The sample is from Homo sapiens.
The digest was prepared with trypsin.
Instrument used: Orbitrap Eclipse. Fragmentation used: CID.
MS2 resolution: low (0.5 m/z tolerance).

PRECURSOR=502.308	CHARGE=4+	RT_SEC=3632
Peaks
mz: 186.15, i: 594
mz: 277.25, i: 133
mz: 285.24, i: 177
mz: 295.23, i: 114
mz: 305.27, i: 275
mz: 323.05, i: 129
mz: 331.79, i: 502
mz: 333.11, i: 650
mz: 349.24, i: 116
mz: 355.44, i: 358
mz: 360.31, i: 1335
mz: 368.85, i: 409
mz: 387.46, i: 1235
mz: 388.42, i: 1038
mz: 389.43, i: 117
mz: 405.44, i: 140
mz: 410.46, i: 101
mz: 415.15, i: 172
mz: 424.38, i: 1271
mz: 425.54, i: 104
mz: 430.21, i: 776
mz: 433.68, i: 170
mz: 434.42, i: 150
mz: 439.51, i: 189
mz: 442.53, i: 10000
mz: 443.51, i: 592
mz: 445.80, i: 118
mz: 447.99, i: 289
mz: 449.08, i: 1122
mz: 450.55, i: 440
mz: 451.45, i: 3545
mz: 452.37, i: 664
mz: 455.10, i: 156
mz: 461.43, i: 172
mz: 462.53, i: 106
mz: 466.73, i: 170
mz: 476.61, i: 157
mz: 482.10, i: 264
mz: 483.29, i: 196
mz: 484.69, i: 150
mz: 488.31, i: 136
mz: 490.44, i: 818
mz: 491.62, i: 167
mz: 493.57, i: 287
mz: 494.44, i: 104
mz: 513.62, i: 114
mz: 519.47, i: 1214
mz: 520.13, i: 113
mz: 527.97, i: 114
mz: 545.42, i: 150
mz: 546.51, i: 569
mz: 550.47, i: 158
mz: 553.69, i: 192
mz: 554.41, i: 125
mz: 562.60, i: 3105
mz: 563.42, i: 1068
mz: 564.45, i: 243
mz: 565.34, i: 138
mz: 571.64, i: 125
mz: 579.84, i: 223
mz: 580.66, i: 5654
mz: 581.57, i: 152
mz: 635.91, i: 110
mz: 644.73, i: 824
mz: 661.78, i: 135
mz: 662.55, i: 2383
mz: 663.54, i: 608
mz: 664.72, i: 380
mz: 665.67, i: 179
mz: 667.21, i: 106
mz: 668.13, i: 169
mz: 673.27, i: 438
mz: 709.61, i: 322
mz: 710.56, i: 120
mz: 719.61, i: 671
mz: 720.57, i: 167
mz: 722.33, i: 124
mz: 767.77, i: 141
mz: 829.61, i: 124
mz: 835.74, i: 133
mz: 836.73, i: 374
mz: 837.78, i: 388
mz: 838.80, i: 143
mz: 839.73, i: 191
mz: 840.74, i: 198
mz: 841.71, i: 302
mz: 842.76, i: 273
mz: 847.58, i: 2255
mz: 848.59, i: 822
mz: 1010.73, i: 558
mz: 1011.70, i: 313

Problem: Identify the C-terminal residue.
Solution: It is lysine (K).

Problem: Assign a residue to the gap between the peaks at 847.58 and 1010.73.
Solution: That is a gap of 163.15, so it matches tyrosine (Y) (residue mass 163.06).

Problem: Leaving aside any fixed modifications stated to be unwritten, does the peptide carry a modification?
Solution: Yes, record a TMTpro tag on the N-terminus, a TMTpro tag on K8 and a TMTpro tag on K9.

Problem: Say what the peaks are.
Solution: 442.53 y(2)^2 | 580.66 y(4)^2 | 451.45 y(1) | 562.60 b(7)^2 | 662.55 b(3) | 847.58 b(5) | 360.31 b(4)^2 | 424.38 b(5)^2 | 387.46 y(4)^3 | 449.08 y(6)^3 | 644.73 y(5)^2 | 848.59 b(5) iso1 | 719.61 b(4) | 452.37 y(1) iso1 | 663.54 b(3) iso1 | 1010.73 b(6) | 673.27 y(6)^2 | 1011.70 b(6) iso1 | 720.57 b(4) iso1

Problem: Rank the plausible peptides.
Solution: [TMTpro]-EEVGQYLK[TMTpro]K[TMTpro]
Conf.: secure, 99%

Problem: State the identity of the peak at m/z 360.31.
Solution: m/z 360.31 is assigned as b(4)^2, that is, the first 4 residues (EEVG), charge 2+.

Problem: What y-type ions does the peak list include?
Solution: y1, y2, y4, y5 and y6.